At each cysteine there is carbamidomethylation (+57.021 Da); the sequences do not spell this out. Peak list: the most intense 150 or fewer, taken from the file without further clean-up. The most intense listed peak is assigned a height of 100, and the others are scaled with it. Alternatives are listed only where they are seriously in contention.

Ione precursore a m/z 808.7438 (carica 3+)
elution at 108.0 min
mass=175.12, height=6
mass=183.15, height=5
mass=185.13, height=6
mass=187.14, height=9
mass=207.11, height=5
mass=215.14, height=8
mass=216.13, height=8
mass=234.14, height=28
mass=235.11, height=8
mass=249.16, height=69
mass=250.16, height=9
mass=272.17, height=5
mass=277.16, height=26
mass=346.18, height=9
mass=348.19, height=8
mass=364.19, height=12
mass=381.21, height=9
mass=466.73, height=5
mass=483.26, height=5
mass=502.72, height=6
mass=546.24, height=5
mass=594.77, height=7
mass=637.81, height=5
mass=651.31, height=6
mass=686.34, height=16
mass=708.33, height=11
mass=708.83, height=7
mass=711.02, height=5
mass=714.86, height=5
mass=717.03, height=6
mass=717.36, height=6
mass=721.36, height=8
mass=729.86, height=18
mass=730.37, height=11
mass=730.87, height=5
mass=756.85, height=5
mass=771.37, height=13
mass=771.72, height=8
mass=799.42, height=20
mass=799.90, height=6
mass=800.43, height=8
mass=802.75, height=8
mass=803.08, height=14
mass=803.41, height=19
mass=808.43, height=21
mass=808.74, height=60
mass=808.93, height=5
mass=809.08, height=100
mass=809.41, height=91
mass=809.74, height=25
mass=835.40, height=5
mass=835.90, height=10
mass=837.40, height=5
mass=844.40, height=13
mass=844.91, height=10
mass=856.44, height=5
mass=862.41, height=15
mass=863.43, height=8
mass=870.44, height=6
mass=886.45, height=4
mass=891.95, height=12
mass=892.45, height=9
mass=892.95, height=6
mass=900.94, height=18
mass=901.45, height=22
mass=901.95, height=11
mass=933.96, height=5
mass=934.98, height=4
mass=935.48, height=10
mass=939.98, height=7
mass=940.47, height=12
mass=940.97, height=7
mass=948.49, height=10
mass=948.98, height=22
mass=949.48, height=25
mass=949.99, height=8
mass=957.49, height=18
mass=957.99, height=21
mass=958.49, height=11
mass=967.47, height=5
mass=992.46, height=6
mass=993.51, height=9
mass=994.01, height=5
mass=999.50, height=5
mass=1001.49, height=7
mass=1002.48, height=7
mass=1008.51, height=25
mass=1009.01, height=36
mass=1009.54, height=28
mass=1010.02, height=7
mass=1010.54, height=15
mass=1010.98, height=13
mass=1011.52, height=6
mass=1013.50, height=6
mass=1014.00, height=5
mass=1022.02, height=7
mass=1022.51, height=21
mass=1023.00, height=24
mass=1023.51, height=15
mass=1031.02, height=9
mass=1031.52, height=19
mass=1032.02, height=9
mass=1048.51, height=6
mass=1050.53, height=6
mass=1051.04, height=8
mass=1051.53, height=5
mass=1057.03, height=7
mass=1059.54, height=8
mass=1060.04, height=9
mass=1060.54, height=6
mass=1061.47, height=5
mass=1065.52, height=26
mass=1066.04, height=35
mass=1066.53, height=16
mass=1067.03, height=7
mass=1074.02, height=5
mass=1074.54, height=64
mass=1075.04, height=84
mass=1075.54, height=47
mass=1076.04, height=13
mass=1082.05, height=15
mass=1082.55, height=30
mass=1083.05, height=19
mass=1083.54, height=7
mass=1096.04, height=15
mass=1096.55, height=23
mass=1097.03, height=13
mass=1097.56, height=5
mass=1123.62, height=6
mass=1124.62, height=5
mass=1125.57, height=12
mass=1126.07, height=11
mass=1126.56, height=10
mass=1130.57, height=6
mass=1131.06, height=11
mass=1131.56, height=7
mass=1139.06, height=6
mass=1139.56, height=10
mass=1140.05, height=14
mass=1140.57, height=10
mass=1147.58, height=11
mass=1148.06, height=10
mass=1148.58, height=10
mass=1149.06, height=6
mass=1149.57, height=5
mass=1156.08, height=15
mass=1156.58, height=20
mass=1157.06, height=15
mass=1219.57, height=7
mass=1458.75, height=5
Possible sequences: unknown
Neutral mass: 2423.210 Da

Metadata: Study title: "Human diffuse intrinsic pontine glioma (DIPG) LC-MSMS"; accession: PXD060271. The sample was obtained from Homo sapiens. Protein digestion was performed with trypsin. The mass spectrometer used was Q Exactive HF, with HCD as the fragmentation method.